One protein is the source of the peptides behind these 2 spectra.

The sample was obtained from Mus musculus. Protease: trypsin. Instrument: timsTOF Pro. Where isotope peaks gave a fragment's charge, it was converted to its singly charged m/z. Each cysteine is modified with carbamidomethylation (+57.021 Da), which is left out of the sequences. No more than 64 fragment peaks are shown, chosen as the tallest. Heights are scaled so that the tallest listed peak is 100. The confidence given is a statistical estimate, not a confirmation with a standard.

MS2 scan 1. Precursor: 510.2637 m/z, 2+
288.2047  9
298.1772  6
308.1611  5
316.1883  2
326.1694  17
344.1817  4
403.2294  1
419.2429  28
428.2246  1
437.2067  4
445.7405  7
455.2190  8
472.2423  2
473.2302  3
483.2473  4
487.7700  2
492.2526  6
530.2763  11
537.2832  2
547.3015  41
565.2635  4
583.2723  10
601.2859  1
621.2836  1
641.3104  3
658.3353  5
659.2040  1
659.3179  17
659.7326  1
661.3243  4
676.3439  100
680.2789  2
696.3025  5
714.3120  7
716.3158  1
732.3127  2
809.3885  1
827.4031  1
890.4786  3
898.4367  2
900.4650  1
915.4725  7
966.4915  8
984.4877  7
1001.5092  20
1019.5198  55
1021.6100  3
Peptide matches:
1. EK[hydroxyisobutyryl]EQMLR	high
Fragment matches: 676.3439 y5, 1019.5198 precursor, 547.3015 y4, 419.2429 y3, 326.1694 b2-H2O, 659.3179 y5-NH3, 530.2763 y4-NH3, 583.2723 b4-H2O, 288.2047 y2, 455.2190 b3-H2O, 714.3120 b5-H2O, 445.7405 y6++, 658.3353 y5-H2O, 344.1817 b2, 890.4786 y6, 473.2302 b3, 732.3127 b5, 316.1883 a2, 472.2423 K[hydroxyisobutyryl]EQ internal, 827.4031 b6-H2O, 601.2859 b4

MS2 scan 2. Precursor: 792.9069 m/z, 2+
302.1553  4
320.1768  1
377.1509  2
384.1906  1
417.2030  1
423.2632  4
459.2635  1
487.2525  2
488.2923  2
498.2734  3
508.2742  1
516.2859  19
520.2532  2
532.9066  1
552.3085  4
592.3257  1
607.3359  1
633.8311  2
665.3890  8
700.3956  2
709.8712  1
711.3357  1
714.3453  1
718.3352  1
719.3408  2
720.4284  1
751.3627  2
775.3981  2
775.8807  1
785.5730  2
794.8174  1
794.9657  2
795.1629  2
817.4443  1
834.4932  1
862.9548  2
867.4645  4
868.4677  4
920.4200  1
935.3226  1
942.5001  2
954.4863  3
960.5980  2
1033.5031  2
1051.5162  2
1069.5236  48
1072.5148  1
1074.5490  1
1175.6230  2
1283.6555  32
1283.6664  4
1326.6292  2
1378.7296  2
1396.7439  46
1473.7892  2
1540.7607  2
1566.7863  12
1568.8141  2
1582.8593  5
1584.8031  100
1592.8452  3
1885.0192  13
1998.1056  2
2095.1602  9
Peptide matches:
1. GMLK[hydroxyisobutyryl]DSAMLEYLK	high
Fragment matches: 1584.8031 precursor, 1069.5236 y9, 1396.7439 y11, 1283.6555 y10, 516.2859 b4, 665.3890 y5, 868.4677 y7 13C, 423.2632 y3, 867.4645 y7, 552.3085 y4, 302.1553 b3, 498.2734 b4-H2O, 954.4863 y8, 488.2923 a4, 1378.7296 y11-H2O, 1033.5031 b9, 1051.5162 y9-H2O, 459.2635 MLK[hydroxyisobutyryl] internal, 920.4200 b8, 718.3352 b6, 711.3357 b12-NH3++

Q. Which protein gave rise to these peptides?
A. Ezrin (Ezr, P26040).

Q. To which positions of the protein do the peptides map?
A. GMLKDSAMLEYLK (181-193), EKEQMLR (336-342).

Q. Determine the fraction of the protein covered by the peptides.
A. 3% of the protein: 20 of 586 residues.